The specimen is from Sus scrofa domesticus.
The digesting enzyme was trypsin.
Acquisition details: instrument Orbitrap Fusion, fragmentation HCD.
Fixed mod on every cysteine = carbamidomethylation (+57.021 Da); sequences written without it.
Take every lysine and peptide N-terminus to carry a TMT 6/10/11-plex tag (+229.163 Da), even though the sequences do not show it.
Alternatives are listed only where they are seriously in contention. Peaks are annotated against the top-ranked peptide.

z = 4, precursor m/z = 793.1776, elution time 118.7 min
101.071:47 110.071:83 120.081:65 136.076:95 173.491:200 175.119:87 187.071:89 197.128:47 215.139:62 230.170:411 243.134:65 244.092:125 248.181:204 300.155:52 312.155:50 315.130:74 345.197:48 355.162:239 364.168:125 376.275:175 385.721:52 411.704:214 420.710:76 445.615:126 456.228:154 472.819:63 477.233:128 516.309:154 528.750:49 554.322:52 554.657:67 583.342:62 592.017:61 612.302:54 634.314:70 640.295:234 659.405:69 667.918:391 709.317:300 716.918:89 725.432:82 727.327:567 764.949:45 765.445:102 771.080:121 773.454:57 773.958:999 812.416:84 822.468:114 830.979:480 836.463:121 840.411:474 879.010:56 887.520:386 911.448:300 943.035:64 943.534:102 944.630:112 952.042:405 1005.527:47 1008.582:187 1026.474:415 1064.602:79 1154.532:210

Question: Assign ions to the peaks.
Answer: 376.28 [y1 +K] | 944.63 [y4 +PNK] | 472.82 [y4++] | 667.92 [y7++ +FSR] | 445.62 [y7+++] | 725.43 [y8++ +D] | 773.96 [y9++ +P] | 516.31 [y9+++] | 830.98 [y10++ +N] | 554.32 [y10+++] | 887.52 [y11++ +L] | 592.02 [y11+++] | 952.04 [y12++ +E] | 1008.58 [y13++ +L] | 477.23 [b2 +SC] | 640.30 [b3 +Y] | 727.33 [b4 +S] | 840.41 [b5 +L] | 911.45 [b6 +A] | 1026.47 [b7 +D] | 1154.53 [b8 +Q] | 659.41 [y7-NH3++] | 716.92 [y8-NH3++] | 764.95 [y9-H2O++] | 765.45 [y9-NH3++] | 822.47 [y10-NH3++] | 879.01 [y11-NH3++] | 943.04 [y12-H2O++] | 943.53 [y12-NH3++] | 709.32 [b4-H2O] | 612.30 [a3] | 812.42 [a5] | 187.07 [internal AD] | 215.14 [internal LE-CO] | 243.13 [internal LE] | 244.09 [internal DQ] | 300.16 [internal LAD] | 315.13 [internal ADQ] | 101.07 [immonium Q] | 120.08 [immonium F] | 136.08 [immonium Y] | 230.17 [whole tag] | 554.66 [y10+++ 13C]

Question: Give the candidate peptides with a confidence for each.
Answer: SCYSLADQLELNPDFSRPNKK
Probability: 0.99
Runners-up: none close

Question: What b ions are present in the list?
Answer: b2, b3, b4, b5, b6, b7 and b8.